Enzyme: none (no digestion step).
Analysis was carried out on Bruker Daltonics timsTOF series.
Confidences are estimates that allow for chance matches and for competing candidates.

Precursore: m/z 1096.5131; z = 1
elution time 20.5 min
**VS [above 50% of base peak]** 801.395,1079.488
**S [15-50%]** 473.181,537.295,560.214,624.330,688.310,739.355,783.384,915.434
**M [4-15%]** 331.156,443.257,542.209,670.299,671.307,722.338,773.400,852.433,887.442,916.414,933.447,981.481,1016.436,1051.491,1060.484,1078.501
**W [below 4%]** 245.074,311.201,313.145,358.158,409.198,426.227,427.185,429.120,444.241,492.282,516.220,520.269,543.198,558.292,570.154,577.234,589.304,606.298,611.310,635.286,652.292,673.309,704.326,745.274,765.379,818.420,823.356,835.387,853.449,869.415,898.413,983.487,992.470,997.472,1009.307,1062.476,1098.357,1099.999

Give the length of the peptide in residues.
Number of residues: 9.

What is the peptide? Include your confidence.
DELDSKLNY
Posterior probability: 99%

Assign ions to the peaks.
245.074  b(2)
313.145  int. DSK-H2O
331.156  int. DSK
358.158  b(3)
443.257  int. SKLN
444.241  int. LDSK
473.181  b(4)
520.269  y(4)-NH3
537.295  y(4)
542.209  b(5)-H2O
560.214  b(5)
624.330  y(5)
670.299  b(6)-H2O
688.310  b(6)
722.338  y(6)-NH3
739.355  y(6)
773.400  a(7)
783.384  b(7)-H2O
801.395  b(7)
852.433  y(7)
853.449  y(7) isotope
887.442  a(8)
898.413  b(8)-NH3
915.434  b(8)
981.481  y(8)
1078.501  prec-H2O
1079.488  prec-NH3